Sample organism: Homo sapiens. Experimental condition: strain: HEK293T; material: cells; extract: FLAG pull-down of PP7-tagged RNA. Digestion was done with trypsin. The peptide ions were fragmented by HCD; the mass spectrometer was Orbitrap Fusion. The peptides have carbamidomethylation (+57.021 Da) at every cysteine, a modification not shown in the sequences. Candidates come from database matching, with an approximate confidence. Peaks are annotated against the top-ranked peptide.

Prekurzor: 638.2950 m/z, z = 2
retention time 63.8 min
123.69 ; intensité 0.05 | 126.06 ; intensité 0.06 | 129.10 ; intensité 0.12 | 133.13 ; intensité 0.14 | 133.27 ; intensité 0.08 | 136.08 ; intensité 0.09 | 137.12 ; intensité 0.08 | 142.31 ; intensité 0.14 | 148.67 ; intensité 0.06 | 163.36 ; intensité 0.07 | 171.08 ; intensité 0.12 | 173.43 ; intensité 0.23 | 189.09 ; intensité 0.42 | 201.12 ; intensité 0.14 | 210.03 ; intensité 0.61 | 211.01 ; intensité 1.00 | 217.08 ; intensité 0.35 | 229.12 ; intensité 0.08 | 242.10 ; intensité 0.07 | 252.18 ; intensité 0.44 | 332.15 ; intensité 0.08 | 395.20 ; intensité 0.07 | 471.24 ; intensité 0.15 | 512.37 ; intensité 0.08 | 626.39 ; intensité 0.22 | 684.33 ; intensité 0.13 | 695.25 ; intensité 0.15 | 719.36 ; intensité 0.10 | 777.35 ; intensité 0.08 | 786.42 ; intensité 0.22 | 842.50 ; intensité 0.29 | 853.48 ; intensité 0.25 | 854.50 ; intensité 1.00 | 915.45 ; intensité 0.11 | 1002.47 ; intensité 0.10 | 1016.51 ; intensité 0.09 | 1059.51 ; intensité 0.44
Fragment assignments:
| m/z | ion |
|---|---|
| 252.18 | y2 +PK[Label:13C(6)15N(2)] |
| 786.42 | y6 |
| 915.45 | y7 +E |
| 1002.47 | y8 +S |
| 1059.51 | y9 +G |
| 217.08 | b2 +SE |
| 137.12 | y1-18 |
| 189.09 | a2 |
| 136.08 | imm. Y |
Interpretation: SEGSEYEEIPK[Label:13C(6)15N(2)], 0.75; or SEGSEYEELPK[Label:13C(6)15N(2)], 0.25
Mass alone cannot separate the I and L versions.
Precursor neutral mass: 1274.575 Da